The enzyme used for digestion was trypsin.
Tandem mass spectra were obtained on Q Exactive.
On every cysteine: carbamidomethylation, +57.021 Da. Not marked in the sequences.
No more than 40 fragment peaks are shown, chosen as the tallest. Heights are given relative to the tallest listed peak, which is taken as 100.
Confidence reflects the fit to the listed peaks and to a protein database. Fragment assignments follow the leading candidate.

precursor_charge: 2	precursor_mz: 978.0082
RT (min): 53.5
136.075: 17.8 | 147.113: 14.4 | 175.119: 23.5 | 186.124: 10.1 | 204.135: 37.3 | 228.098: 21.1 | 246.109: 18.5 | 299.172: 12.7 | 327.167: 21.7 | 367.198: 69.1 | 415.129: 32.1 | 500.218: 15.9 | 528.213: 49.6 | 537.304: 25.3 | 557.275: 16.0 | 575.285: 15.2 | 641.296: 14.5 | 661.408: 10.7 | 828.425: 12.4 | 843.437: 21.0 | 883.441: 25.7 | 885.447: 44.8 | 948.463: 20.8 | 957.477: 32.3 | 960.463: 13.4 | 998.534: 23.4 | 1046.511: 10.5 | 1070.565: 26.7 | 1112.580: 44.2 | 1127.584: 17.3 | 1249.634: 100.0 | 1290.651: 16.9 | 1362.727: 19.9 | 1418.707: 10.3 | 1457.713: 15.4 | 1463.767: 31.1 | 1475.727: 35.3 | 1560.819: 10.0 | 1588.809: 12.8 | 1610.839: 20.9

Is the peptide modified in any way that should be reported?
No, nothing to report.

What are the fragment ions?
y1+ +K = 147.113, y2+ +G = 204.135, y3+ +Y = 367.198, y5+ +GI = 537.304, y7+ +YQ = 828.425, y8+ +G = 885.447, y9+ +I = 998.534, y10+ +N = 1112.580, y11+ +H = 1249.634, y12+ +I = 1362.727, y13+ +T = 1463.767, y14+ +F = 1610.839, b3+ +TGS = 246.109, b8+ = 843.437, b9+ +N = 957.477, b10+ +I = 1070.565, b11+ +G = 1127.584, b12+ +Y = 1290.651, b13+ +Q = 1418.707, b14+ +G = 1475.727, b15+ +I = 1588.809, y2-H2O+ = 186.124, b3-H2O+ = 228.098, b4-H2O+ = 327.167, b6-H2O+ = 575.285, b14-H2O+ = 1457.713, a15+ = 1560.819, int. QGI = 299.172, Y immonium = 136.075

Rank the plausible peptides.
- TGSVFTIHNIGYQGIYGK: 99%

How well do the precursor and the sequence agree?
Expected m/z 978.0047; deviation +3.6 ppm.

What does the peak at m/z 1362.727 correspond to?
The peak at m/z 1362.727 comes from y12+, that is, the last 12 residues (IHNIGYQGIYGK), charge 1+.

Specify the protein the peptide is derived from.
Glycogen synthase (glgA, A0A0B7GT63, Treponema phagedenis), residues 162 to 179.